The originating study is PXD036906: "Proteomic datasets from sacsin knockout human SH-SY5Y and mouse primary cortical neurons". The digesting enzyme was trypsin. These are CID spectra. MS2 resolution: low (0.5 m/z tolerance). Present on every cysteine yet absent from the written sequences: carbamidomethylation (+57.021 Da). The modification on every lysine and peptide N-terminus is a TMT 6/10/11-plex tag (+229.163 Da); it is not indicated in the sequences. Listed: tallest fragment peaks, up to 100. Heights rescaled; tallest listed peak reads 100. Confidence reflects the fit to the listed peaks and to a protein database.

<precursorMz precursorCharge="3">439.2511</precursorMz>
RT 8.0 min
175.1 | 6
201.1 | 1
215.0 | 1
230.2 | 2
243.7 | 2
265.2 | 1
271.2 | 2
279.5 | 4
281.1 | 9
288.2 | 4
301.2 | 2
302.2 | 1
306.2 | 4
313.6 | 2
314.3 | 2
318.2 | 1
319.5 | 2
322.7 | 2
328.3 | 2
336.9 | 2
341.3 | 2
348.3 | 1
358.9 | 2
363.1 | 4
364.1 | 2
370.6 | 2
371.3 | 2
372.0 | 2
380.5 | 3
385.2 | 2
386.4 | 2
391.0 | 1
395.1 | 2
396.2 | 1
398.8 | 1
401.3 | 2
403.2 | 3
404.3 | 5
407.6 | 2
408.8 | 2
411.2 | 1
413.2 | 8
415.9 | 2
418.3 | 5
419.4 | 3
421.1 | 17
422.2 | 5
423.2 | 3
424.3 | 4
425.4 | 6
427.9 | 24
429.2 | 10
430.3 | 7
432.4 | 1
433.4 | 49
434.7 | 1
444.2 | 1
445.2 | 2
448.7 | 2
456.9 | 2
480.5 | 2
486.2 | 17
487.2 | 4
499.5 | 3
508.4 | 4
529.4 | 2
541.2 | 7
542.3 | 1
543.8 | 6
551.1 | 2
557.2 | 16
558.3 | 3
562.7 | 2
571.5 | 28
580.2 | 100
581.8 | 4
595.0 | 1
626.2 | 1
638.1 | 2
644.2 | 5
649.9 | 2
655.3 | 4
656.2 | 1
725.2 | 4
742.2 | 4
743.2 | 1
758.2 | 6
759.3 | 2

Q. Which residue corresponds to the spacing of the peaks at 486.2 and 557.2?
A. Difference 71.0, in line with alanine (A) (residue mass 71.0).

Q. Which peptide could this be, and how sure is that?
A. AQGASNLNRR, very strong

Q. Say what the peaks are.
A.
m/z 433.4: parent-H2O³⁺
m/z 571.5: b9²⁺
m/z 486.2: b3
m/z 557.2: b4
m/z 429.2: b2
m/z 175.1: y1
m/z 758.2: b6
m/z 644.2: b5
m/z 508.4: y9²⁺
m/z 487.2: b3 iso1
m/z 301.2: b1
m/z 445.2: y3

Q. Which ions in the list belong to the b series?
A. b1, b2, b3, b4, b5, b6 and b9.

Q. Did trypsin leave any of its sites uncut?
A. Total missed: 1 (after R9).